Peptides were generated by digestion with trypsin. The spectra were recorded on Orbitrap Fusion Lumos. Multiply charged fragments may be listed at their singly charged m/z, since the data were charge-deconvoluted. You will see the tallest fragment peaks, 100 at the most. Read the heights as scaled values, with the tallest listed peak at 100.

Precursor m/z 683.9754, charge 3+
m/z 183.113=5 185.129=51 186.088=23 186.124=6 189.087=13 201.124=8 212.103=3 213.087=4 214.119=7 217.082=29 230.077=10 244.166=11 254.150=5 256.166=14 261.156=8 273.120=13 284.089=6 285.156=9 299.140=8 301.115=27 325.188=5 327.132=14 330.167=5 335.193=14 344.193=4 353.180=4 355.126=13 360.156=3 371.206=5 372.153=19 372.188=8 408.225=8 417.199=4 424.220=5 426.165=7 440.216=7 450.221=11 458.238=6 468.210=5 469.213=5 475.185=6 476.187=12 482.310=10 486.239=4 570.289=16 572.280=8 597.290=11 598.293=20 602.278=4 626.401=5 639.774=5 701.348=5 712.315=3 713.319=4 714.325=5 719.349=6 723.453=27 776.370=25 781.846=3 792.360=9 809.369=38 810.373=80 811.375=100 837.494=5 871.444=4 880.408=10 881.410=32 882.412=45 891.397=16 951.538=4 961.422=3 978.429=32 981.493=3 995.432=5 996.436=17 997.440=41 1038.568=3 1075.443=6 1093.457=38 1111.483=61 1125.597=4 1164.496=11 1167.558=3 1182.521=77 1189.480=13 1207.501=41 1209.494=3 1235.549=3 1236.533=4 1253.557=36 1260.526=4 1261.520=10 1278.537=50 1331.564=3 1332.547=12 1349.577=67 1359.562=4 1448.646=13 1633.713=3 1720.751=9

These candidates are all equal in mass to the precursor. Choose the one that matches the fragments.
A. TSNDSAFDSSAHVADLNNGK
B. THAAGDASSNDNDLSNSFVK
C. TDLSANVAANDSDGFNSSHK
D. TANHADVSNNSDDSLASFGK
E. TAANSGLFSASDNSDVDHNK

TDLSANVAANDSDGFNSSHK, labeled C.

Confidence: secure, 99%
Peak labels:
a2	189.087
b2	217.082
int(SAN)	273.120
int(ANV)	285.156
int(AND)	301.115
b3	330.167
y3	371.206
int(AAND)	372.153
int(SANV)	372.188
b4	417.199
y4	458.238
y5	572.280
b6	602.278
y12 2+	639.774
b7	701.348
y6	719.349
y7	776.370
y15 2+	781.846
y8	891.397
y9	978.429
y10-H2O	1075.443
y10	1093.457
y11-H2O	1189.480
y11	1207.501
y12-H2O	1260.526
y12-NH3	1261.520
y12	1278.537
b14	1331.564
y13-NH3	1332.547
y13	1349.577
y14	1448.646
y16	1633.713
y17	1720.751